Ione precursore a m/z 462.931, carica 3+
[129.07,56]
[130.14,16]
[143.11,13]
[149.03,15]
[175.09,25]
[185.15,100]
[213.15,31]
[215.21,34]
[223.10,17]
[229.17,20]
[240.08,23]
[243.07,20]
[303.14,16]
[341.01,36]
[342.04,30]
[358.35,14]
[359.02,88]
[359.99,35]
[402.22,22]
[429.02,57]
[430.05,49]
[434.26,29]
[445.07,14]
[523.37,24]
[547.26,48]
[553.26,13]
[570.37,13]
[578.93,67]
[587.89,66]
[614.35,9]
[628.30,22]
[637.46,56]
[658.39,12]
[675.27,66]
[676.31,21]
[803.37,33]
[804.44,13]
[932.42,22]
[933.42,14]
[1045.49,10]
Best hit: IVELEKQLMQR
Certainty: 0.99
Mods: none; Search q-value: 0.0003; Measured neutral mass: 1385.771 Da
Ion assignments:
  175.09 y1
  185.15 a2
  213.15 b2
  303.14 y2
  402.22 y6++
  434.26 y3
  523.37 y8++
  547.26 y4
  587.89 y9++
  628.30 y10-H2O++
  637.46 y10++
  675.27 y5
  676.31 y5 13C
  803.37 y6
  804.44 y6 13C
  932.42 y7
  933.42 y7 13C
  1045.49 y8

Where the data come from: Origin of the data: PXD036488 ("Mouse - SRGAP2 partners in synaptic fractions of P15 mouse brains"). The sample material stems from Mus musculus. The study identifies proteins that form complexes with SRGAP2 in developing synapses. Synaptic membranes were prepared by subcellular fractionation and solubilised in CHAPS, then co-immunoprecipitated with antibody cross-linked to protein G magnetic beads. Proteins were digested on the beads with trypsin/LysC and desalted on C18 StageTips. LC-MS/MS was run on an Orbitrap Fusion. The protease here was trypsin. Peptides were fragmented with HCD and the spectra were recorded on Orbitrap Fusion. Expect fragment mass errors of up to 0.5 m/z.